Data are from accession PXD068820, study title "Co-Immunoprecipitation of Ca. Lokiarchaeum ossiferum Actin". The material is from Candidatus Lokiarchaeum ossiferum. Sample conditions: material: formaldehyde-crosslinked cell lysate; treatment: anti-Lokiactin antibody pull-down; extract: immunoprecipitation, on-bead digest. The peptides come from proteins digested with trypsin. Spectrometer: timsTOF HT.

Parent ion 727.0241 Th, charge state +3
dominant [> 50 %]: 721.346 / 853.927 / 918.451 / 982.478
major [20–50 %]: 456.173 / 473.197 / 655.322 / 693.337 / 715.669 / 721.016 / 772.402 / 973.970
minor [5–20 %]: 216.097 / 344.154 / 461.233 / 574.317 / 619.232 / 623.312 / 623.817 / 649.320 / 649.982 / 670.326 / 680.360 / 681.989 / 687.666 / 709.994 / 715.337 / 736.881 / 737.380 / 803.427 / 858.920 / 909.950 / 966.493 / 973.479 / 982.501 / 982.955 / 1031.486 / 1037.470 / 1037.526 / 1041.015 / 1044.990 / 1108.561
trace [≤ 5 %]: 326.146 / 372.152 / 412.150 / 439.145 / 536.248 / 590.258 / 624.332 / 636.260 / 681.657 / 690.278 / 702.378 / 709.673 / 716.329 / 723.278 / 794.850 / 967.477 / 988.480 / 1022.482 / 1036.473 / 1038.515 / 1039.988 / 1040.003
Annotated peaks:
mz,ion
461.233,y4
574.317,y5
702.378,y6
803.427,y7
966.493,y8
1037.526,y9
1108.561,y10
623.312,y11++
736.881,y13++
772.402,y14++
853.927,y15++
918.451,y16++
982.478,y17++
655.322,y17+++
693.337,y18+++
216.097,b2
344.154,b3
473.197,b4
636.260,b5
536.248,b9++
909.950,y16-NH3++
973.479,y17-H2O++
973.970,y17-NH3++
326.146,b3-H2O
456.173,b4-NH3
619.232,b5-NH3
690.278,b6-NH3
794.850,b14-NH3++
721.016,precursor-H2O+++
721.346,precursor-NH3+++
372.152,int NQE
623.817,y11++ iso1
737.380,y13++ iso1
Interpretation: TNQEYANLHAAYTQIGQEK [high, 99%]
Formula: C94H143N27O33 | Mass error: +7.5 ppm | Backbone bonds with an ion: 14 of 18 | Source protein: Chromosome partition protein Smc (NEF87_004941, A0ABY6HYP9) | Organism: Candidatus Lokiarchaeum | Order not shown by the fragments: N7-L8, G16-K19